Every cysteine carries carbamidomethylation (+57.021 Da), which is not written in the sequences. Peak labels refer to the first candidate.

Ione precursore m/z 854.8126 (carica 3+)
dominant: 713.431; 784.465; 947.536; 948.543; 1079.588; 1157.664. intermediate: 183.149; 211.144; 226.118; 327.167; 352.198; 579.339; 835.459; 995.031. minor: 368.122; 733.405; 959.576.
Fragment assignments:
internal-PL-28	183.149
internal-PL	211.144
internal-PAG	226.118
internal-PAGT	327.167
b(3)	352.198
y(11)(2+)	579.339
y(7)	713.431
y(15)-18(2+)	733.405
y(8)	784.465
b(8)	835.459
y(9)	947.536
b(9)	948.543
b(10)	1079.588
y(11)	1157.664
Interpretation: TLHVGVDLLMPAGTPLYAPIAGTVR
Estimated probability: 0.60
Other possibilities: TLHIGVDLVMPAGTPLYAPIAGTVR, probability 0.30
The evidence is split between these peptides.
Precursor neutral mass: 2561.416 Da

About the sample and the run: The origin of the sample is Pseudomonas putida KT2440. The sample: strain: PaW85 (KT2440 isogenic); material: whole cells; genotype: wild type; medium: M9 glucose + casamino acids; time: mid-log phase. Protease used: trypsin. The spectra were recorded on LTQ Orbitrap XL.